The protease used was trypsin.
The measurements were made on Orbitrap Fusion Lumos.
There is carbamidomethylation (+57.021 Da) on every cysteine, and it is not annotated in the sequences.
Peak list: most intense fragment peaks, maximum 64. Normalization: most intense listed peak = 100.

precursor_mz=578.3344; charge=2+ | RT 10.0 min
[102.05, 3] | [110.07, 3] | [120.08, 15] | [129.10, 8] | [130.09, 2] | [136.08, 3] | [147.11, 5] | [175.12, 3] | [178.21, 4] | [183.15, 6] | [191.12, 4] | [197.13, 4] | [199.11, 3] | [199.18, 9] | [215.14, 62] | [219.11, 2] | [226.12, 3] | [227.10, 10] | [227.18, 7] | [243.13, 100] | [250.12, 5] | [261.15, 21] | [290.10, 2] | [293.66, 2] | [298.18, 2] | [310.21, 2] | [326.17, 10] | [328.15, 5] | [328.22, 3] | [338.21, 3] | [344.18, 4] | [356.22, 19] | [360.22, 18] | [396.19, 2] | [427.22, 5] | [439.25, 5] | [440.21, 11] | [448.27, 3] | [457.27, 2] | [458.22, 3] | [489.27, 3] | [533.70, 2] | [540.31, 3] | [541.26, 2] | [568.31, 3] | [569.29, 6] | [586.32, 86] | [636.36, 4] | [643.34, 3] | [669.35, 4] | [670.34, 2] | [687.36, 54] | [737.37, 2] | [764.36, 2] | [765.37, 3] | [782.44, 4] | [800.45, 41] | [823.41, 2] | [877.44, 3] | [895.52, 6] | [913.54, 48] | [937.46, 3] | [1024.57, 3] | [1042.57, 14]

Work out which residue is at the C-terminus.
K = lysine.

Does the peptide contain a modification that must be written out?
No modifications to list.

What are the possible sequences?
IEILTPEVNK
Estimated confidence: secure, 99%

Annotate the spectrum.
- imm E, 102.05
- y1-H2O, 129.10
- y1-NH3, 130.09
- y1, 147.11
- int. TP, 199.11
- int. IL-CO, 199.18
- a2, 215.14
- int. PE, 227.10
- int. IL, 227.18
- b2, 243.13
- y2, 261.15
- y5++, 293.66
- int. PEV, 326.17
- int. TPE, 328.15
- a3, 328.22
- b3-H2O, 338.21
- y6++, 344.18
- b3, 356.22
- y3, 360.22
- int. TPEV, 427.22
- y8-H2O++, 448.27
- y8++, 457.27
- y4, 489.27
- y5-H2O, 568.31
- y5-NH3, 569.29
- y5, 586.32
- y6-H2O, 669.35
- y6-NH3, 670.34
- y6, 687.36
- y7-H2O, 782.44
- y7, 800.45
- y8, 913.54
- y9-H2O, 1024.57
- y9, 1042.57

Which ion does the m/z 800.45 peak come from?
The ion observed at m/z 800.45 is y7. It represents the last 7 residues (LTPEVNK), charge 1+.